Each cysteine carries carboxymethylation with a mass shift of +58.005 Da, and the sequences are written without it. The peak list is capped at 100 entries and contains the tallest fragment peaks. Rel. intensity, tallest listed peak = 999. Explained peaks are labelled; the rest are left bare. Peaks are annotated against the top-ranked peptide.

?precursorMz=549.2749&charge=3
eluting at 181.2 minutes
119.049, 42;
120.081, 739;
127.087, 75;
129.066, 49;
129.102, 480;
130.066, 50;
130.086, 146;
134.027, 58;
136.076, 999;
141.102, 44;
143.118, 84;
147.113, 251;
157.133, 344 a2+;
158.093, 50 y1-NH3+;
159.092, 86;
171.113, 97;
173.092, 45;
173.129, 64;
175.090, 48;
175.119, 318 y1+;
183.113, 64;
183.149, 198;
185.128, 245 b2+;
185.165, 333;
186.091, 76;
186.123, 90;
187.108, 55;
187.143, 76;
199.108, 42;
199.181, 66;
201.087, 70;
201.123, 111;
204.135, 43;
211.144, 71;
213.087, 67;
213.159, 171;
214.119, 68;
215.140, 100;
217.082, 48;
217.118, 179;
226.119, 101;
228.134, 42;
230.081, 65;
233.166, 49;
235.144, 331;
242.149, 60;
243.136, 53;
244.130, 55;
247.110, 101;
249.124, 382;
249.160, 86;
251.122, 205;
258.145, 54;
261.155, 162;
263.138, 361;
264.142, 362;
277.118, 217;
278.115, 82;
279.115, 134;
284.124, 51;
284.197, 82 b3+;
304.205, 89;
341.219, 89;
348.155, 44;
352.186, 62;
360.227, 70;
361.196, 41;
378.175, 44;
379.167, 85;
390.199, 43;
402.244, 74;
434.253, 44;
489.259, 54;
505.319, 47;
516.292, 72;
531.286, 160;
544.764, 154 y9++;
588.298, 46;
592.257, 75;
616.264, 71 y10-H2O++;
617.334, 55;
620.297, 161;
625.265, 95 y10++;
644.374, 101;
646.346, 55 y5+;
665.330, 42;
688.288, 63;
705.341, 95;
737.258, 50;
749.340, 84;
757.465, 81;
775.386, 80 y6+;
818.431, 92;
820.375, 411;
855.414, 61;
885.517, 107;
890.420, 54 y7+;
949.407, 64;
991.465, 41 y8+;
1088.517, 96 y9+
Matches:
  AIVICPTDEDLKDR | 0.90
Elemental formula: C69H116N18O26S; Precursor mass error: -0.0 ppm; Cleavages seen: 9 of 13; Observed mass: 1644.803 Da; Residues whose order the peaks leave open: A1-I2, D10-D13

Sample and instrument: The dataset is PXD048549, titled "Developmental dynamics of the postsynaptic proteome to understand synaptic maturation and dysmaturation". The study's record names Callithrix jacchus and Mus musculus. The study tracks how the protein composition of the postsynaptic density changes during brain development in mice (2 to 12 weeks) and common marmosets (0 to 24 months) using label-free proteomics of purified postsynaptic density fractions. This dataset holds a single marmoset brain run, so it supports no within-dataset comparison. The sample: health: normal; time: adult; extract: postsynaptic density fraction. Digestion protease: trypsin. MS2 spectra: HCD, acquired on Q Exactive HF-X.